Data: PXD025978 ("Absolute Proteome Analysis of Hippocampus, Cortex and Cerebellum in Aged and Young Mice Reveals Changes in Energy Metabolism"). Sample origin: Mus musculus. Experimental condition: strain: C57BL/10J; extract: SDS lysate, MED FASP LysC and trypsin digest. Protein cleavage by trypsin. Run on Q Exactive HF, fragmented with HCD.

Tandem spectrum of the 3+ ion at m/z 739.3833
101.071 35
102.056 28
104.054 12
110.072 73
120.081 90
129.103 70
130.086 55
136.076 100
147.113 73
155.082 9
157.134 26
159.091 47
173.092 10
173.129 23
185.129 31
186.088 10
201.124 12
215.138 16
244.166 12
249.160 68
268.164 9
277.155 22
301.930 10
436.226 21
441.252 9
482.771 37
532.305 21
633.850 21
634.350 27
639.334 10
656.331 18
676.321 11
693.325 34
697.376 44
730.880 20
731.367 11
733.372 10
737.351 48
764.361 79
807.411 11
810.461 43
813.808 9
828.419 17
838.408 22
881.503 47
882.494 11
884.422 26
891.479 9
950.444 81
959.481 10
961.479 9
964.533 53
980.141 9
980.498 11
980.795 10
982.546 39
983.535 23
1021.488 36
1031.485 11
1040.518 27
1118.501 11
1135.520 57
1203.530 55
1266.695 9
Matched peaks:
imm Q: 101.07
imm E: 102.06
imm M: 104.05
y1-H2O+: 129.10
y1-NH3+: 130.09
y1+: 147.11
internal-AT-H2O: 155.08
internal-AL-CO: 157.13
imm W: 159.09
internal-AT: 173.09
internal-TV-CO: 173.13
internal-AL: 185.13
internal-NA: 186.09
internal-TV: 201.12
y4+: 436.23
b9++: 441.25
b10-H2O++: 482.77
b11-H2O++: 532.31
b13++: 633.85
b13++ isotope: 634.35
y6+: 693.33
b7+: 697.38
prec-H2O+++: 733.37
y7+: 764.36
b8+: 810.46
b9+: 881.50
y8+: 950.44
b19-NH3++: 961.48
b10-H2O+: 964.53
b10+: 982.55
y9+: 1021.49
y10-NH3+: 1118.50
y10+: 1135.52
b13+: 1266.70
Sequence: NNVRAAALATVNAWAEQTGMK - 99%
PTMs: none | Formula: C94H154N30O30S | Intensity explained: 59% | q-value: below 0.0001 | From protein: Cytoskeleton-associated protein 5 (Ckap5, A2AGT5) | Location: 955-975 | Precursor neutral mass: 2215.128 Da